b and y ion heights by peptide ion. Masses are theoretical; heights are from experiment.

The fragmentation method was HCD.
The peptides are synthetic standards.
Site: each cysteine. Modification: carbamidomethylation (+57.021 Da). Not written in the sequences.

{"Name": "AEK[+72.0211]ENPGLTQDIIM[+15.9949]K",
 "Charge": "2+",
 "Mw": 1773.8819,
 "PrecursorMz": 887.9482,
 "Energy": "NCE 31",
 "mz": [401.203, 294.148, 1131.608, 147.113, 201.087, 763.402, 1245.651, 635.343, 530.246, 407.232, 864.450, 520.316, 644.289, 1374.693, 911.447, 566.308, 977.534, 798.363, 1034.555, 787.908, 1012.495, 1368.664],
 "intensity": [100, 84, 70, 34, 34, 29, 29, 28, 27, 25, 23, 17, 11, 11, 10, 9, 8, 7, 6, 3, 2, 1],
 "annotation": ["b3", "y2", "y10", "y1", "b2", "y6", "y11", "y5", "b4", "y3", "y7", "y4", "b5", "y12", "b8", "y10^2+", "y8", "b7", "y9", "y13^2+", "b9", "b12"]}

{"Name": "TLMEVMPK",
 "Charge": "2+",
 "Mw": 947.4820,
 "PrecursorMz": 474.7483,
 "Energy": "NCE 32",
 "mz": [474.274, 734.358, 215.139, 244.166, 147.113, 375.206, 603.317, 802.384, 847.442, 346.180],
 "intensity": [100, 10, 10, 10, 8, 5, 3, 3, 1, 1],
 "annotation": ["y4", "y6", "b2", "y2", "y1", "y3", "y5", "b7", "y7", "b3"]}

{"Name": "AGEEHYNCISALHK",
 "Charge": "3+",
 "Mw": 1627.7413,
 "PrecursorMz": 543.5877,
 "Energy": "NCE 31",
 "mz": [555.325, 284.172, 961.347, 779.359, 129.066, 147.113, 801.316, 401.162, 481.177, 750.849, 468.293, 668.409, 621.806, 1105.546, 581.235, 828.440, 414.723, 687.273, 942.483, 258.108, 524.210, 471.745, 741.825, 1345.584, 1371.647, 278.166, 334.708, 673.296, 1074.431],
 "intensity": [100, 45, 41, 39, 30, 28, 27, 19, 18, 16, 13, 12, 12, 11, 9, 7, 7, 6, 5, 5, 5, 2, 2, 2, 1, 1, 1, 1, 1],
 "annotation": ["y5", "y2", "b8", "y13^2+", "b2", "y1", "b7", "b7^2+", "b8^2+", "y12^2+", "y4", "y6", "y10^2+", "y9", "b10^2+", "y7", "y7^2+", "b6", "y8", "b3", "b5", "y8^2+", "b13^2+", "b12", "y11", "y5^2+", "y6^2+", "b12^2+", "b9"]}

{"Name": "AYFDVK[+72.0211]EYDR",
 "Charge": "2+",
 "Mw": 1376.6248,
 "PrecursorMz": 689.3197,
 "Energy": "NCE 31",
 "mz": [782.368, 235.108, 996.463, 175.119, 1143.532, 582.252, 881.436, 453.209, 290.146, 497.203, 441.222, 382.176, 572.269, 391.688, 653.801],
 "intensity": [100, 98, 88, 79, 74, 64, 58, 31, 19, 16, 10, 9, 4, 4, 2],
 "annotation": ["y5", "b2", "y7", "y1", "y8", "y4", "y6", "y3", "y2", "b4", "y6^2+", "b3", "y8^2+", "y5^2+", "y9^2+"]}

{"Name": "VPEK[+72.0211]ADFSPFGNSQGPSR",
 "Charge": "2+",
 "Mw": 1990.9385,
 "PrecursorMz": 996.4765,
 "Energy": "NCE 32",
 "mz": [1046.501, 1133.533, 1466.666, 1280.602, 1395.629, 946.942, 526.287, 712.351, 416.225, 197.128, 802.380, 175.119, 326.171, 597.324, 631.316, 949.449, 745.359, 1795.825, 359.204, 1666.782, 859.420, 567.270, 946.452, 1448.669, 523.754, 833.895, 1043.504, 544.284, 262.151, 681.322, 1247.594, 1361.637, 817.378],
 "intensity": [100, 71, 45, 36, 36, 35, 34, 34, 31, 30, 24, 23, 21, 18, 12, 12, 10, 9, 8, 7, 7, 7, 6, 6, 3, 3, 3, 2, 2, 2, 1, 1, 1],
 "annotation": ["y10", "y11", "y14", "y12", "y13", "y17^2+", "b4", "b6", "y4", "b2", "y8", "y1", "b3", "b5", "y6", "y9", "y7", "y16", "y3", "y15", "b7", "y11^2+", "b8", "b13", "y10^2+", "y15^2+", "b9", "y5", "y2", "b12^2+", "b11", "b12", "b15^2+"]}

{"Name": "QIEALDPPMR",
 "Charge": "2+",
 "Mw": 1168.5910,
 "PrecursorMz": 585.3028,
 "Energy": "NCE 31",
 "mz": [500.265, 175.119, 928.456, 242.150, 799.413, 615.292, 728.376, 371.193, 403.212, 670.341, 1041.540, 442.230, 521.273, 555.314, 864.446],
 "intensity": [100, 12, 8, 7, 5, 5, 3, 3, 2, 1, 1, 1, 1, 1, 1],
 "annotation": ["y4", "y1", "y8", "b2", "y7", "y5", "y6", "b3", "y3", "b6", "y9", "b4", "y9^2+", "b5", "b8"]}

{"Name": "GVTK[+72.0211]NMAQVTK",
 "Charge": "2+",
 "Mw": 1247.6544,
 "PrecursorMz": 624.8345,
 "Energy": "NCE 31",
 "mz": [147.113, 157.097, 791.408, 248.160, 677.365, 1092.572, 258.145, 546.325, 991.524, 496.266, 546.790, 475.287, 347.229, 572.304, 1001.508],
 "intensity": [100, 93, 89, 45, 43, 43, 37, 35, 33, 29, 27, 25, 15, 6, 1],
 "annotation": ["y1", "b2", "y7", "y2", "y6", "y9", "b3", "y5", "y8", "y8^2+", "y9^2+", "y4", "y3", "b5", "b9"]}

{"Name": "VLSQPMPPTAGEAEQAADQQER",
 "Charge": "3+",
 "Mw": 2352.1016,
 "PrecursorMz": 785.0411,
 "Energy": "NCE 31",
 "mz": [817.380, 746.343, 849.390, 175.119, 304.162, 560.279, 945.438, 675.306, 213.160, 656.344, 428.250, 300.192, 1074.481, 1079.555, 1408.678, 432.220, 1022.534, 1145.518, 951.497, 1208.598, 1697.773, 753.396, 1503.667, 338.156, 1027.466, 666.295],
 "intensity": [100, 98, 78, 70, 68, 53, 49, 46, 43, 43, 21, 16, 13, 10, 8, 7, 6, 5, 4, 4, 4, 3, 3, 3, 2, 1],
 "annotation": ["y7", "y6", "y16^2+", "y1", "y2", "y4", "y8", "y5", "b2", "b6", "b4", "b3", "y9", "b11", "b14", "y3", "b10", "y10", "b9", "b12", "y16", "b7", "y14", "y5^2+", "y19^2+", "y12^2+"]}

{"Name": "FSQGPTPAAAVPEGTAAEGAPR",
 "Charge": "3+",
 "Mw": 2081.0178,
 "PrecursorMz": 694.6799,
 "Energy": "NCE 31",
 "mz": [1055.512, 528.259, 829.416, 600.310, 928.452, 400.230, 671.347, 857.415, 175.119, 272.172, 786.378, 1027.521, 958.459, 420.188, 618.288, 1154.580, 235.108, 343.209, 363.166, 517.241, 300.659, 783.400, 715.341, 1225.617, 577.794],
 "intensity": [100, 75, 34, 31, 30, 26, 25, 21, 19, 18, 17, 16, 15, 8, 7, 6, 5, 4, 3, 2, 1, 1, 1, 1, 1],
 "annotation": ["y11", "y11^2+", "y9", "y6", "b10", "y4", "y7", "b9", "y1", "y2", "b8", "b11", "y10", "b4", "b6", "y12", "b2", "y3", "b3", "b5", "y6^2+", "y17^2+", "b7", "y13", "y12^2+"]}

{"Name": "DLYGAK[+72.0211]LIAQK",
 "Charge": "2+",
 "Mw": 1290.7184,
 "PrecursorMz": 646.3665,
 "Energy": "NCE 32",
 "mz": [900.551, 346.208, 147.113, 229.118, 459.293, 275.171, 1063.615, 572.377, 843.530, 772.493, 532.311, 520.240, 392.182, 833.440, 450.779, 720.356, 422.269, 449.203, 386.750, 1145.620],
 "intensity": [100, 74, 73, 58, 49, 41, 40, 37, 29, 28, 13, 8, 8, 8, 7, 6, 6, 6, 4, 1],
 "annotation": ["y8", "y3", "y1", "b2", "y4", "y2", "y9", "y5", "y7", "y6", "y9^2+", "b5", "b3", "b7", "y8^2+", "b6", "y7^2+", "b4", "y6^2+", "b10"]}

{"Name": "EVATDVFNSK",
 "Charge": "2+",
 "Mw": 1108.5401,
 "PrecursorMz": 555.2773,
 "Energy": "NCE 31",
 "mz": [147.113, 881.436, 234.145, 229.118, 495.256, 709.352, 348.188, 594.325, 441.222, 810.399, 876.410, 963.442, 405.703, 762.367, 300.155],
 "intensity": [100, 53, 52, 43, 39, 38, 32, 29, 21, 20, 13, 8, 5, 5, 4],
 "annotation": ["y1", "y8", "y2", "b2", "y4", "y6", "y3", "y5", "y8^2+", "y7", "b8", "b9", "y7^2+", "b7", "b3"]}

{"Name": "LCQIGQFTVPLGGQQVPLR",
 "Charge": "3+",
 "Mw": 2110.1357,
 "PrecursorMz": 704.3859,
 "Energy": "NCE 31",
 "mz": [1064.621, 854.484, 175.119, 532.814, 385.256, 797.463, 700.345, 967.568, 402.181, 855.489, 515.265, 274.122, 484.324, 612.383, 572.286, 740.441, 582.348, 288.203, 1047.529, 1163.690],
 "intensity": [100, 49, 48, 45, 31, 26, 25, 24, 23, 20, 18, 16, 15, 11, 10, 8, 5, 3, 1, 1],
 "annotation": ["y10", "y8", "y1", "y10^2+", "y3", "y7", "b6", "y9", "b3", "y16^2+", "b4", "b2", "y4", "y5", "b5", "y6", "y11^2+", "y2", "b9", "y11"]}

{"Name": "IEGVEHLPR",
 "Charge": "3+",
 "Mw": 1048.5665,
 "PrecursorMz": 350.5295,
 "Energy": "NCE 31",
 "mz": [272.172, 175.119, 522.315, 404.227, 261.661, 385.256, 326.182, 468.749, 651.357, 243.134, 665.325, 750.426, 375.716, 807.447, 438.235],
 "intensity": [100, 89, 73, 69, 54, 47, 29, 28, 27, 25, 15, 6, 2, 2, 1],
 "annotation": ["y2", "y1", "y4", "y7^2+", "y4^2+", "y3", "y5^2+", "y8^2+", "y5", "b2", "b6", "y6", "y6^2+", "y7", "b8^2+"]}